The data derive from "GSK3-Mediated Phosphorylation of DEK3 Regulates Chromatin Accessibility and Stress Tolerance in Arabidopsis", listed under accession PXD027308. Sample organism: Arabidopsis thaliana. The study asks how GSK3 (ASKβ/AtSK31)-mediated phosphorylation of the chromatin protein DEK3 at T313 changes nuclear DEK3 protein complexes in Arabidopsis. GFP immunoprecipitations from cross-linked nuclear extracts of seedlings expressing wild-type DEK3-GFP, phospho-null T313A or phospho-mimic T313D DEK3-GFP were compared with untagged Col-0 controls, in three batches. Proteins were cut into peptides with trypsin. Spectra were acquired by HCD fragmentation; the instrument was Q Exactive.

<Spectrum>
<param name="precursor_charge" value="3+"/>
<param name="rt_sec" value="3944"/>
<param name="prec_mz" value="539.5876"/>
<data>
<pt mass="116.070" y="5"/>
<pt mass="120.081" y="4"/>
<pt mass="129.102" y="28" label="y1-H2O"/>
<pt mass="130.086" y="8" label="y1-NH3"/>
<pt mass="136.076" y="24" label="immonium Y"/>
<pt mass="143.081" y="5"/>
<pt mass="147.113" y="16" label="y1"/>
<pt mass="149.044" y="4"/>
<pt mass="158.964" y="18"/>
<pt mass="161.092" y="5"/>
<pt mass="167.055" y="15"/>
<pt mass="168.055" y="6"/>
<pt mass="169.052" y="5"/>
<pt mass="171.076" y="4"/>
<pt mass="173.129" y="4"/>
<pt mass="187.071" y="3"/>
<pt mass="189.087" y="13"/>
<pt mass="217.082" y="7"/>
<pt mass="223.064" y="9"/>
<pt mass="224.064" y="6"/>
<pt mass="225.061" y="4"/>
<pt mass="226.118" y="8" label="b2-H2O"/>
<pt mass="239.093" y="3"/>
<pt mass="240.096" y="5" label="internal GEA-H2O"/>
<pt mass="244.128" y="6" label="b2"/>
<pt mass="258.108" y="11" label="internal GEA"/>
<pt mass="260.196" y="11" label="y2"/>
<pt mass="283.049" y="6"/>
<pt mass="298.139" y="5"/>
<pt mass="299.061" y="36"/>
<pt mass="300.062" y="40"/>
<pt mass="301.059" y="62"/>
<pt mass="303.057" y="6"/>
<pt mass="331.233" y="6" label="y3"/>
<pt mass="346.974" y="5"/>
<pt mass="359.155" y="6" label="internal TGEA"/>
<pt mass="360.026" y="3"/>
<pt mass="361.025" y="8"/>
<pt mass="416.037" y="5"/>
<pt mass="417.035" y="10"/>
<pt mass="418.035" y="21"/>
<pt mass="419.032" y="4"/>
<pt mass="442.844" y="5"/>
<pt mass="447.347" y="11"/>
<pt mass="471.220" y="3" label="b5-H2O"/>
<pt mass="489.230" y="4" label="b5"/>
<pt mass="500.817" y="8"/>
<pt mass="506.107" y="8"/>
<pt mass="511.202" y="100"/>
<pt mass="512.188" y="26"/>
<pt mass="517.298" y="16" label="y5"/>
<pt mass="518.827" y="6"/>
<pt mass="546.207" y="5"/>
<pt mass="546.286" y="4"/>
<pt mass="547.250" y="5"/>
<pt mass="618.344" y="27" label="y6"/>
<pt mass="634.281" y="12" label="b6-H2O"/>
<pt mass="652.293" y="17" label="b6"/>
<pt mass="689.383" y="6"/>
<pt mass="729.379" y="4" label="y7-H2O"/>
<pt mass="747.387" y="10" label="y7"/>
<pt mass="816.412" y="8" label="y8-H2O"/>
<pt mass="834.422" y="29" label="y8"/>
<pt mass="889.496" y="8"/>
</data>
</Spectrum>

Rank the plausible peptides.
DKTGSYMSETGEAIK (0.99)

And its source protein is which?
Late embryogenesis abundant protein 7 (LEA7, Q96270), residues 78 to 92 (other genes whose proteins hold it: 1).

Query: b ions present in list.
b2, b5 and b6.

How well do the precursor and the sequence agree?
Compared with the calculated m/z (539.5873), the error amounts to +0.6 ppm.